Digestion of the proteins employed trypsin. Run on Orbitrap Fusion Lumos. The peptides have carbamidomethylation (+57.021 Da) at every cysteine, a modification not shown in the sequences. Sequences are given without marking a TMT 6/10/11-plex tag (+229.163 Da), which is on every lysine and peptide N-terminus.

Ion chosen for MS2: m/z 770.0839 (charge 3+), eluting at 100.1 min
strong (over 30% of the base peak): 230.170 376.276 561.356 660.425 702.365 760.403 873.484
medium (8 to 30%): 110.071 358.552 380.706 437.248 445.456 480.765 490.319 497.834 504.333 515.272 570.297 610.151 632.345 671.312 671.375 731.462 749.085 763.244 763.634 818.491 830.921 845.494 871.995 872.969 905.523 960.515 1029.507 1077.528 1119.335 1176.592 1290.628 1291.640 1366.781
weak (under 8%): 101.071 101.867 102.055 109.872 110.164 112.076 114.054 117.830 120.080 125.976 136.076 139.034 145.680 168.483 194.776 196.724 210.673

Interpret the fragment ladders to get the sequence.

The neutral mass calculated from the precursor m/z 770.0839 and charge 3+ is 2307.230 Da.

y series, read from the C-terminus, beginning at water plus a proton (19.018):
y1 376.276: +357.258 = K(+229.16)
y2 504.333: +128.057 = Q
y3 561.356: +57.023 = G
y4 660.425: +99.069 = V
y5 731.462: +71.037 = A
y6 818.491: +87.029 = S
y7 905.523: +87.032 = S
Gap between the last y ion and the whole peptide (MH+): 1402.71 = a gap, left open

b series, read from the N-terminus, starting from a proton (1.007):
b(n) 632.345: +631.338 = a gap, left open
b(n) 760.403: +128.058 = Q
b(n) 873.484: +113.081 = L/I
b(n) 960.515: +87.031 = S
b(n) 1176.592: +216.077 = a gap consistent with D + T, or E + S
b(n) 1290.628: +114.036 = N

Given the precursor mass, the b ion at 1290.628 and the y ion at 905.523 break bonds that are 113.09 apart: L/I

Sequence with mass gaps: [631.338]QLS[216.077]NLSSAVGQK. L = Leu or Ile.

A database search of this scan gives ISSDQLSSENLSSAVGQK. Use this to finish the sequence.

631.338 Da is [+229.1629]-ISSD, whose residues add up to 631.338.
216.077 Da is SE, whose residues add up to 216.075.
Peptide mass: 2307.232 Da (calculated).

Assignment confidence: firm, 99%
Matched peaks:
m/z 101.071: Q immonium
m/z 102.055: E immonium
m/z 230.170: whole tag
m/z 376.276: y1+
m/z 504.333: y2+
m/z 561.356: y3+
m/z 632.345: b4+
m/z 660.425: y4+
m/z 731.462: y5+
m/z 760.403: b5+
m/z 818.491: y6+
m/z 845.494: a6+
m/z 873.484: b6+
m/z 905.523: y7+
m/z 960.515: b7+
m/z 1176.592: b9+
m/z 1290.628: b10+
m/z 1291.640: b10+ 13C